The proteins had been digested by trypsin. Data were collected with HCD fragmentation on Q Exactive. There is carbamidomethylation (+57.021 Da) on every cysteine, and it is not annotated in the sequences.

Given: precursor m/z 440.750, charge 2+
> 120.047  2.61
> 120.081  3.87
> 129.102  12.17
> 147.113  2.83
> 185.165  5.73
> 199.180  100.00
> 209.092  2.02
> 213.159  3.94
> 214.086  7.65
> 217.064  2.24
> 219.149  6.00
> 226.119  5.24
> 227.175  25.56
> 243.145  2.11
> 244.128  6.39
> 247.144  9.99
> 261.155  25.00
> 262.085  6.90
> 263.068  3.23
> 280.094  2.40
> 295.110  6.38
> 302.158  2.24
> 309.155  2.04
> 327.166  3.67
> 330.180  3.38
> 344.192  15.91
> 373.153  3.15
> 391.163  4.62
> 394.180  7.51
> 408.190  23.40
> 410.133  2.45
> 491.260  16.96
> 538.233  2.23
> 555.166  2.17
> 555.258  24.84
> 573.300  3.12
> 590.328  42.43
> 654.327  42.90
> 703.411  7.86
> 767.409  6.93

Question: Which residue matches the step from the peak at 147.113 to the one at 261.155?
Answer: The separation is 114.042, consistent with asparagine (N) at residue mass 114.043.

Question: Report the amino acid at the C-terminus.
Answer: K (lysine).

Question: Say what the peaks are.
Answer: 120.081 = immonium F, 129.102 = y1-H2O, 147.113 = y1, 185.165 = internal IV-CO, 199.180 = a2, 213.159 = internal IV, 219.149 = internal VF-CO, 227.175 = b2, 243.145 = y2-H2O, 244.128 = y2-NH3, 247.144 = internal VF, 261.155 = y2, 262.085 = internal M[Oxidation]N, 295.110 = internal FM[Oxidation], 344.192 = y3-CH4SO, 391.163 = y3-NH3, 394.180 = internal VFM[Oxidation], 408.190 = y3, 491.260 = y4-CH4SO, 538.233 = y4-NH3, 555.258 = y4, 590.328 = y5-CH4SO, 654.327 = y5, 703.411 = y6-CH4SO, 767.409 = y6

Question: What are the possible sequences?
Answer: IIVFM[Oxidation]NK
Match probability: 99%
Other contenders: none in contention

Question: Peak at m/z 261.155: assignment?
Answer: The identity of the m/z 261.155 peak is y2: the last 2 residues (NK), charge 1+.

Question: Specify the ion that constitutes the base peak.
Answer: Assignment for m/z 199.180: a2, i.e. the first 2 residues (II), charge 1+, minus CO.

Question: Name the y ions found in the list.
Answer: y1, y2, y3, y4, y5 and y6.